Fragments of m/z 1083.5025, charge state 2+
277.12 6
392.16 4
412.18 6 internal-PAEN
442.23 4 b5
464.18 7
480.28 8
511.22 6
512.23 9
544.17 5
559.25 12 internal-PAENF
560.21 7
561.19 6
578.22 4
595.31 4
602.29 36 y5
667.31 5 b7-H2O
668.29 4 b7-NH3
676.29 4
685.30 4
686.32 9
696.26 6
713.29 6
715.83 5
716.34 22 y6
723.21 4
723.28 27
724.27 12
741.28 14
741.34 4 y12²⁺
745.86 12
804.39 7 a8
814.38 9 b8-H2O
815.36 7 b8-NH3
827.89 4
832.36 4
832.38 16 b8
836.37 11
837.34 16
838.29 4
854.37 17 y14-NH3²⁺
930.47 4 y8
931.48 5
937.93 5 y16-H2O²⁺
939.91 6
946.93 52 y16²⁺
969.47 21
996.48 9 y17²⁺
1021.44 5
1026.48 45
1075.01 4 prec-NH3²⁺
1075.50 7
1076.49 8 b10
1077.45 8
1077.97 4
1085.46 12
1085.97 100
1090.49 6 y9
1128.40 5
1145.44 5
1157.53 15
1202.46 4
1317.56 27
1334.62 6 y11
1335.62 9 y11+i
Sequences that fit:
#1 SSVPAENFPFC[Carbamidomethyl]TINPNESR: secure
Theoretical neutral mass: 2164.9848 Da; Cleavages seen: 9 of 18; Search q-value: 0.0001; Precursor neutral mass: 2164.990 Da; Residues the ladder does not order: P4-A5, E6-N7, P9-F10, T12-I13, P15-R19

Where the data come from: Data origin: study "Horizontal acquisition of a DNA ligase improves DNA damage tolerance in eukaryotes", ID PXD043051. The biological source of the sample is Adineta vaga. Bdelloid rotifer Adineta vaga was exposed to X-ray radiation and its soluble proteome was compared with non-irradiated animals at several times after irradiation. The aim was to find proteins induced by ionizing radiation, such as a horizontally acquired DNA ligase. Experimental condition: material: whole animal soluble protein extract. Peptides were generated by digestion with trypsin. Instrument | timsTOF Pro.